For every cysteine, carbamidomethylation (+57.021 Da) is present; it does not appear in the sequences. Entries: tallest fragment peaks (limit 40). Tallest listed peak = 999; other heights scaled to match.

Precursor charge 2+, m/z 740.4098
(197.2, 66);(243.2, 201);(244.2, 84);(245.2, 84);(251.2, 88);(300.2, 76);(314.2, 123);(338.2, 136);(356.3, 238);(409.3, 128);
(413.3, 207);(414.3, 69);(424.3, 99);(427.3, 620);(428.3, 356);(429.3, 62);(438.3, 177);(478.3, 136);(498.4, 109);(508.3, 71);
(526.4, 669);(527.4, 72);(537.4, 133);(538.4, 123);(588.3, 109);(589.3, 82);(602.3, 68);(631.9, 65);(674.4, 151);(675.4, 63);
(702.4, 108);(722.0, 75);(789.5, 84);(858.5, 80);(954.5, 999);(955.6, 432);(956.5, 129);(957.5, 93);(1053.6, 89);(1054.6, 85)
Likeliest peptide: EILAVPGVIAVHDF
Confidence in the match: 90%
Molecular formula: C70H110N16O19
Theoretical neutral mass: 1478.8133 Da
Precursor mass error: -5.6 ppm
Intensity explained: 56%
Bond coverage: 5 of 13
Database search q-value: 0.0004
Taxon: Saccharomyces cerevisiae
Termini: one end was not made by the enzyme
Fragment assignments:
y5+	588.3
y9+	954.5
y10+	1053.6
b2+	243.2
b3+	356.3
b4+	427.3
b5+	526.4
b3-H2O+	338.2
b4-H2O+	409.3
b5-H2O+	508.3
a5+	498.4
y9+ 13C	955.6

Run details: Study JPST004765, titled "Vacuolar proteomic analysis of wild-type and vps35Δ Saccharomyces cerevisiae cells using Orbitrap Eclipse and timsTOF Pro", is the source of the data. The sample was taken from Saccharomyces cerevisiae. Label-free proteomics of vacuoles isolated from wild-type and vps35Δ (retromer-deficient) Saccharomyces cerevisiae BY4741 cells harvested at stationary phase. The aim is to identify retromer cargoes that accumulate on vacuoles when retromer fails and that promote vacuolar membrane curvature linked to lipid droplet degradation. Recorded for this sample: strain: BY4741; material: isolated vacuoles; genotype: wild type; time: stationary phase. Protease used: trypsin. Fragments were measured at unit resolution, so match them within 0.5 m/z.